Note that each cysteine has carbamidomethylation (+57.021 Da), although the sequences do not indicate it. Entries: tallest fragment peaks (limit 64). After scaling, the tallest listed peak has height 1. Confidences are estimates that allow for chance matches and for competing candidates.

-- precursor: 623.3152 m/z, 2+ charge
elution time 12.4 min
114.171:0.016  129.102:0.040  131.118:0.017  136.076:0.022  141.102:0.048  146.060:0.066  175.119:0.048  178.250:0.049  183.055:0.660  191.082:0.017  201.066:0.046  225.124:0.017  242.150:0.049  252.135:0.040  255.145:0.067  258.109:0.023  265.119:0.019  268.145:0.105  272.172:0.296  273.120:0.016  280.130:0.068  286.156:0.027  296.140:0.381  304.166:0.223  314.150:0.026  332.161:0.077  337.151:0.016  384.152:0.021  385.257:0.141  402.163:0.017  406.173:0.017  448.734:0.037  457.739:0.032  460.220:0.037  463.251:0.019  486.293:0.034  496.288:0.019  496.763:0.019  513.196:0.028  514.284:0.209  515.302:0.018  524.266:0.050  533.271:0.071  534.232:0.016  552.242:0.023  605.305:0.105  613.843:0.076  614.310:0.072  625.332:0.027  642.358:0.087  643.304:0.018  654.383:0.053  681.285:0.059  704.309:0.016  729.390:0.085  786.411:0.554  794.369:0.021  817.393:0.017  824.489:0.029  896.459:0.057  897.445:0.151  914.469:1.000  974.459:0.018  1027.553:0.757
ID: W[Dioxidation]LQGSQELPR, 90%
Molecular formula: C54H84N16O18; Calculated monoisotopic mass: 1244.6149 Da; Intensity explained: 64%; Bond coverage: 8 of 9; Precursor neutral mass: 1244.616 Da
Annotated peaks: 175.119: y(1) | 191.082: a(1) | 242.150: int(LQ) | 255.145: y(2)-NH3 | 258.109: int(QE) | 272.172: y(2) | 273.120: int(QGS) | 304.166: a(2) | 314.150: b(2)-H2O | 332.161: b(2) | 385.257: y(3) | 402.163: int(GSQE) | 448.734: y(8)-H2O 2+ | 457.739: y(8) 2+ | 460.220: b(3) | 496.288: y(4)-H2O | 514.284: y(9) 2+ | 614.310: prec-H2O 2+ | 625.332: y(5)-NH3 | 642.358: y(5) | 729.390: y(6) | 786.411: y(7) | 896.459: y(8)-H2O | 897.445: y(8)-NH3 | 914.469: y(8) | 974.459: b(8) | 1027.553: y(9)

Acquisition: Source species: Homo sapiens. Conditions of this sample: material: blood plasma IgG; clinical group: healthy control. Protease for the digest: trypsin. Instrument: Orbitrap Fusion Lumos; fragmentation: HCD.